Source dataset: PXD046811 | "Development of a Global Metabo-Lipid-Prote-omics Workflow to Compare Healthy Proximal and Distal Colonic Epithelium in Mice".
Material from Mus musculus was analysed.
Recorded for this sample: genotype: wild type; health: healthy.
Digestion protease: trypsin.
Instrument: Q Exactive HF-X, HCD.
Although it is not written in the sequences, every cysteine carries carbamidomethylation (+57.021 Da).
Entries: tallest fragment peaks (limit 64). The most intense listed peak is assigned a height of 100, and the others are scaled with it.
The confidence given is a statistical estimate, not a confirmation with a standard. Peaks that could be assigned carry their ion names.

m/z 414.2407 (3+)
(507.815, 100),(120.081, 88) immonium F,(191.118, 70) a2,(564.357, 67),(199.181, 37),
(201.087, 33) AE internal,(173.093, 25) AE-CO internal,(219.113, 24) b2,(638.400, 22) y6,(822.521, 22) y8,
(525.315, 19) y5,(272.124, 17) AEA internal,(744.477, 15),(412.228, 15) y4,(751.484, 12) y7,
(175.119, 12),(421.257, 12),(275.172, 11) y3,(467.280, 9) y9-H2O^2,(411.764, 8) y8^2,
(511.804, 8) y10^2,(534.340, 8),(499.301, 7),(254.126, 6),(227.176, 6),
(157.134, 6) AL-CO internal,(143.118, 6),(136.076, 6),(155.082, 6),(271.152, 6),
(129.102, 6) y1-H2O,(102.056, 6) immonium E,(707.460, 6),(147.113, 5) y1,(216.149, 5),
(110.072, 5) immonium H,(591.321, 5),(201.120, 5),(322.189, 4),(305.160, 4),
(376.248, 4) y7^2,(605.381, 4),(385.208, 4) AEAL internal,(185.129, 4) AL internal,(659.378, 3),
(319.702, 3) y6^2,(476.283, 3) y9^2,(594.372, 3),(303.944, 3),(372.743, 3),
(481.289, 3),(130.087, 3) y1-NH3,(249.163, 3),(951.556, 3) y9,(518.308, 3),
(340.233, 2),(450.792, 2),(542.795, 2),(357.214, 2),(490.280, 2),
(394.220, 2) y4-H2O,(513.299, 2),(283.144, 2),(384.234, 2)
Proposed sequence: AFAEALLLHGAK (confidence 99%)
PTMs: none
Elemental formula: C58H93N15O15
Calculated monoisotopic mass: 1239.6976 Da
Share of listed intensity explained: 54%
From protein: 15-hydroxyprostaglandin dehydrogenase [NAD(+)] (Hpgd, Q8VCC1)
Position in protein: 20-31
Observed mass: 1239.700 Da
Order not fixed by the main ion series: A1-F2, G10-A11
Apparently also in the isolation window: LINRPIIVFR, charge 3, m/z 414.27; its peaks: 175.119 (y1), 227.176 (b2), 322.189 (y2), 421.257 (y3), 534.340 (y4), 594.372 (b5), 707.460 (b6), 744.477 (y6)